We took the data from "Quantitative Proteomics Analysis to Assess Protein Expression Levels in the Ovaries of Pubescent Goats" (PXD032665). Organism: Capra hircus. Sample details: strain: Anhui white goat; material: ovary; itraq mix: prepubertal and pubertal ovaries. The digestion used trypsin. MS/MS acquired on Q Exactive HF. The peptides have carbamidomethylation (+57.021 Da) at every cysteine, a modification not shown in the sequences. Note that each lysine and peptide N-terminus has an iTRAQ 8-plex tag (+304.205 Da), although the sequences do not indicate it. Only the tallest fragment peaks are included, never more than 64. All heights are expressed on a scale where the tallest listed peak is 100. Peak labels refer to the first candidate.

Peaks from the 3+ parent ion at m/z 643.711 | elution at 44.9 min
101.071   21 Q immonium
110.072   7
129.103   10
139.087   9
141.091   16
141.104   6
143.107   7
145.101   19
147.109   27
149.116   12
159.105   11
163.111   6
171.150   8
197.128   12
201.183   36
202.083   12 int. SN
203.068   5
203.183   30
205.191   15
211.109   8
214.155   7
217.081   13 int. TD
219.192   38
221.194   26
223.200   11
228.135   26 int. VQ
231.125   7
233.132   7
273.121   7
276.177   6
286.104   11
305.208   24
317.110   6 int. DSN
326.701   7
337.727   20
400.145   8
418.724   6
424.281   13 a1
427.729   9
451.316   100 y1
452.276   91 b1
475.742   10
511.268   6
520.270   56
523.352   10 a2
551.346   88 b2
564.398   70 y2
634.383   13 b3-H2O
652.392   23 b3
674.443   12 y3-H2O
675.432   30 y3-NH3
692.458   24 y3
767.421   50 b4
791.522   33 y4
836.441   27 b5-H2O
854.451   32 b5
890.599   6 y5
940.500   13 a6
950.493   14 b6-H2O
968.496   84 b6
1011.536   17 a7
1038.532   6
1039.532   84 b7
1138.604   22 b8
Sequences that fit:
#1 FVTDSNAVVQLK 99%
Chemical formula: C73[13C]14H145N21[15N]2O25
Calculated mass: 1928.1192 Da
Matched intensity: 64%
Bonds covered: 11 of 11
Protein: Cytoskeleton-associated protein 5 (CKAP5, A0A8C2S3Q1)
Position in protein: 98-109
Protein's organism: Capra hircus
Order not fixed by the main ion series: none